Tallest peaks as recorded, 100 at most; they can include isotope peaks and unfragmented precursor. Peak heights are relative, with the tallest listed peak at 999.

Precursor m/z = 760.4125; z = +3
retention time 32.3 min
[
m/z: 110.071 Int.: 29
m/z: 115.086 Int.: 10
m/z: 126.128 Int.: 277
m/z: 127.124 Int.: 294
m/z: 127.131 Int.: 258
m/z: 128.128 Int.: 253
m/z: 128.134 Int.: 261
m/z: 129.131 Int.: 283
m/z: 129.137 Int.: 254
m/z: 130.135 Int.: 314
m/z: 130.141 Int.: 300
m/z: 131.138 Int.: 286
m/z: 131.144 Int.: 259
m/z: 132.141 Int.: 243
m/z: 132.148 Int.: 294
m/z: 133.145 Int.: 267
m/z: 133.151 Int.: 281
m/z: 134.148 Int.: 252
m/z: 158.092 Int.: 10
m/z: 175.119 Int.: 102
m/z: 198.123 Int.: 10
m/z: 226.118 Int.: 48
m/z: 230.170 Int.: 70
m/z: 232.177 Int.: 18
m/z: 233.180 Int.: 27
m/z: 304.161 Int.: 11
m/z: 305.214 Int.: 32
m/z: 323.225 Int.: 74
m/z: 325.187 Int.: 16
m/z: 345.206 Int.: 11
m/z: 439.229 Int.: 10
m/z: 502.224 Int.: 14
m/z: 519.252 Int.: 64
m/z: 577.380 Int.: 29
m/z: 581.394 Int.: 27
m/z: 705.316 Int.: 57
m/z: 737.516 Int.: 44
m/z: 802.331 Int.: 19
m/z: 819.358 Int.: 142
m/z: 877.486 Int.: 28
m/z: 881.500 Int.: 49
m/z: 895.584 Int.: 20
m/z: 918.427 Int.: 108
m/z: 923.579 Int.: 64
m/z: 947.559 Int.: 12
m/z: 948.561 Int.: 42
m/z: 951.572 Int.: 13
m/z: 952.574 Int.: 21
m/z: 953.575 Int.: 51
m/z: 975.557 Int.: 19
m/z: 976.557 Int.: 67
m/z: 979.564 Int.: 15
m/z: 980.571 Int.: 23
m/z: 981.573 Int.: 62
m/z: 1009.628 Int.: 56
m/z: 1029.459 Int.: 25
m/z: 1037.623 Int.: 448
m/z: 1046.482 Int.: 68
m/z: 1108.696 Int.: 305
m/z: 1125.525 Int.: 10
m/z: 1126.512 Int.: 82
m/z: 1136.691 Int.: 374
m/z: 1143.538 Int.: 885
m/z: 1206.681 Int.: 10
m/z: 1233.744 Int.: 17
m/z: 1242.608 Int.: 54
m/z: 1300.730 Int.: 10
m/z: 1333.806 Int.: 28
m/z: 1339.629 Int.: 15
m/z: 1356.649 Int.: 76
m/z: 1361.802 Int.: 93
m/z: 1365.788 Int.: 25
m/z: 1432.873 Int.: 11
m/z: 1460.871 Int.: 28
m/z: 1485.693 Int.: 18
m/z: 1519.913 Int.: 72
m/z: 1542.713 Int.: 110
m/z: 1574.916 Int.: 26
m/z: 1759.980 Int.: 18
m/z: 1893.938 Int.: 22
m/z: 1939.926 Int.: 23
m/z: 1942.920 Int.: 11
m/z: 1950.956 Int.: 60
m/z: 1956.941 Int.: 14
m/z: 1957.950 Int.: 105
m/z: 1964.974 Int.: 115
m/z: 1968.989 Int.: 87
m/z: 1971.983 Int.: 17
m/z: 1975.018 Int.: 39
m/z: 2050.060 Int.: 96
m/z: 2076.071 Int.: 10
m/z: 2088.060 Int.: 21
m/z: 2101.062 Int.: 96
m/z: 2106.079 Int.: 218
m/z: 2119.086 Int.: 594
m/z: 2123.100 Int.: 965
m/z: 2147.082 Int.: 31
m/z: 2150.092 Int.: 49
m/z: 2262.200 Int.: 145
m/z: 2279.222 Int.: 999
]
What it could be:
1) [TMTpro]-K[TMTpro]GENVPQVNGENTER	secure
Chemical formula: C83[13C]14H161N25[15N]4O33
Monoisotopic mass: 2278.2163 Da
Precursor mass error: -0.3 ppm
Matched intensity: 71%
Precursor neutral mass: 2278.216 Da
Residues whose order the peaks leave open: G10-E11, N12-T13
Peak labels: 175.119 -> y1+, 304.161 -> y2+, 519.252 -> y4+, 705.316 -> y6+, 819.358 -> y7+, 918.427 -> y8+, 1046.482 -> y9+, 1143.538 -> y10+, 1242.608 -> y11+, 1356.649 -> y12+, 1485.693 -> y13+, 1542.713 -> y14+, 737.516 -> b1+, 923.579 -> b3+, 1037.623 -> b4+, 1136.691 -> b5+, 1233.744 -> b6+, 1361.802 -> b7+, 1460.871 -> b8+, 1574.916 -> b9+, 158.092 -> y1-NH3+, 502.224 -> y4-NH3+, 802.331 -> y7-NH3+, 1029.459 -> y9-NH3+, 1125.525 -> y10-H2O+, 1126.512 -> y10-NH3+, 1339.629 -> y12-NH3+, 895.584 -> a3+, 1009.628 -> a4+, 1108.696 -> a5+, 1333.806 -> a7+, 1432.873 -> a8+, 2279.222 -> precursor+, 325.187 -> int. VPQ, 439.229 -> int. NVPQ, 305.214 -> tag ion, 126.128 -> reporter, 127.124 -> reporter, 127.131 -> reporter, 128.128 -> reporter, 128.134 -> reporter, 129.131 -> reporter, 129.137 -> reporter, 130.135 -> reporter, 130.141 -> reporter, 131.138 -> reporter, 131.144 -> reporter, 132.141 -> reporter, 132.148 -> reporter, 133.145 -> reporter, 133.151 -> reporter, 134.148 -> reporter

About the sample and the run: The sample was prepared from Rattus norvegicus. Sample conditions: material: hippocampus; time: young adult (8 weeks old at start); tmt mix: ethanol gavage and water gavage rats; fraction: 22. Cleaved with trypsin. The measurements were made on Q Exactive HF.